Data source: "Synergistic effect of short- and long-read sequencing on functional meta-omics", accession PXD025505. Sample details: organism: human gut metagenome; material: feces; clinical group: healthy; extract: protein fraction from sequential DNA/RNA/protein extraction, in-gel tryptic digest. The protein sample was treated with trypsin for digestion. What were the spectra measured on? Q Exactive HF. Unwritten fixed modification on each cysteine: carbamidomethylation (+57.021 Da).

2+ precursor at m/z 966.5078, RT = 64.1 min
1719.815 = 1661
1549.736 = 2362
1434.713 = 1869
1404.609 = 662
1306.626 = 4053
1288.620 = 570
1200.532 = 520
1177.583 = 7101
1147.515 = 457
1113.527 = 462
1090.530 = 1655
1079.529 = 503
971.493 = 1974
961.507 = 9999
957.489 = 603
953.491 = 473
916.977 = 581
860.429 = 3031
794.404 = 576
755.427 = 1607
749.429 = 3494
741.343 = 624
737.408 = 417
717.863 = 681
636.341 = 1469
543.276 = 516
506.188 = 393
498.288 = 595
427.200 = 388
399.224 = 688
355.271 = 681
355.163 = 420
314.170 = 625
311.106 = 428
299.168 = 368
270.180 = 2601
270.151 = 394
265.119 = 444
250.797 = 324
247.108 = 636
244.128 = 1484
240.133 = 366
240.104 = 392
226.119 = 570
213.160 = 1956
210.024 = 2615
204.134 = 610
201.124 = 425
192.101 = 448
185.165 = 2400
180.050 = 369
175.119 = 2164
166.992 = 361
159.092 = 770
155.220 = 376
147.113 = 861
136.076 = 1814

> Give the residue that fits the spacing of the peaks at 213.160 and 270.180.
The gap amounts to 57.020; the matching residue is glycine (G) at residue mass 57.021.

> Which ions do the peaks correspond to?
175.119 [y1 +R]; 636.341 [y5]; 749.429 [y6 +I]; 961.507 [y8 +PD]; 1177.583 [y10 +SE]; 1306.626 [y11 +E]; 1434.713 [y12 +K]; 717.863 [y12++]; 1549.736 [y13 +D]; 860.429 [y15++ +GL]; 916.977 [y16++ +I]; 213.160 [b2 +VI]; 270.180 [b3 +G]; 498.288 [b5 +LD]; 755.427 [b7 +KE]; 971.493 [b9 +SE]; 1288.620 [y11-H2O]; 953.491 [b9-H2O]; 185.165 [a2]; 244.128 [int DK]; 299.168 [int NAI]; 399.224 [int IGLD]; 136.076 [Y immonium]

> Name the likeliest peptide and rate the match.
{"VIGLDKESEPDIYNAIR": "99%"}

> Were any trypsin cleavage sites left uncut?
1; cleavage was missed after K6.

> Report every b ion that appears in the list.
b2, b3, b5, b7 and b9.

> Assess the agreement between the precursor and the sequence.
theoretical_mz=966.5073; error=+0.5 ppm.